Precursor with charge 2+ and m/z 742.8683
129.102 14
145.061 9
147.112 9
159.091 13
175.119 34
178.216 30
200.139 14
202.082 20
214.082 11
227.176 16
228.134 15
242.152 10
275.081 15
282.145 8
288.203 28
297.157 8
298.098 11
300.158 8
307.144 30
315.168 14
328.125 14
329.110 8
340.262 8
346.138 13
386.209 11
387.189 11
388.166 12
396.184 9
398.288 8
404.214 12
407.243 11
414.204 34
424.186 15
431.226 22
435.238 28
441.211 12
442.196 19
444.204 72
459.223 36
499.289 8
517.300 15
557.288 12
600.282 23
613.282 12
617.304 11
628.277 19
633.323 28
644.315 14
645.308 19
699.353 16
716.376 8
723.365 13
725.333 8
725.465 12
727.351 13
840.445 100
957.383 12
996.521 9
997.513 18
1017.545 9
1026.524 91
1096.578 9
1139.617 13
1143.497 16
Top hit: GSSNLWVPSIHC(cam)K (99%)
Modifications: carbamidomethylation on C12; Formula: C65H101N19O19S; Cleavages seen: 9 of 12; From protein: Cathepsin D (CTSD, P07339); Position in protein: 99-111; Precursor neutral mass: 1483.722 Da; Cleavage: one end was not made by the enzyme
Interpreted peaks:
129.102 14 y1-H2O
145.061 9 b2
147.112 9 y1
159.091 13 immonium W
175.119 34 n/a
178.216 30 n/a
200.139 14 int(NL-CO)
202.082 20 int(SN)
214.082 11 b3-H2O
227.176 16 n/a
228.134 15 int(NL)
242.152 10 n/a
275.081 15 n/a
282.145 8 n/a
288.203 28 n/a
297.157 8 int(SNL-H2O)
298.098 11 int(HC(cam))
300.158 8 n/a
307.144 30 y2
315.168 14 int(SNL)
328.125 14 b4-H2O
329.110 8 b4-NH3
340.262 8 n/a
346.138 13 b4
386.209 11 n/a
387.189 11 n/a
388.166 12 n/a
396.184 9 n/a
398.288 8 n/a
404.214 12 n/a
407.243 11 n/a
414.204 34 n/a
424.186 15 n/a
431.226 22 a5
435.238 28 int(PSIH)
441.211 12 b5-H2O
442.196 19 b5-NH3
444.204 72 y3
459.223 36 b5
499.289 8 n/a
517.300 15 n/a
557.288 12 y4
600.282 23 n/a
613.282 12 n/a
617.304 11 a6
628.277 19 b6-NH3
633.323 28 n/a
644.315 14 y5
645.308 19 b6
699.353 16 n/a
716.376 8 n/a
723.365 13 y6-H2O
725.333 8 n/a
725.465 12 n/a
727.351 13 b7-NH3
840.445 100 y7
957.383 12 n/a
996.521 9 n/a
997.513 18 n/a
1017.545 9 n/a
1026.524 91 y8
1096.578 9 n/a
1139.617 13 y9
1143.497 16 n/a

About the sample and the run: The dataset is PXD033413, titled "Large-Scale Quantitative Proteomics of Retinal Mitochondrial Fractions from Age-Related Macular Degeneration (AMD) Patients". The biological material was derived from Homo sapiens. Experimental condition: material: retinal pigment epithelium, organelle-enriched fraction; clinical group: early AMD (Minnesota Grading System stage 2). The digest was prepared with trypsin. The peptides were measured on Orbitrap Fusion Lumos.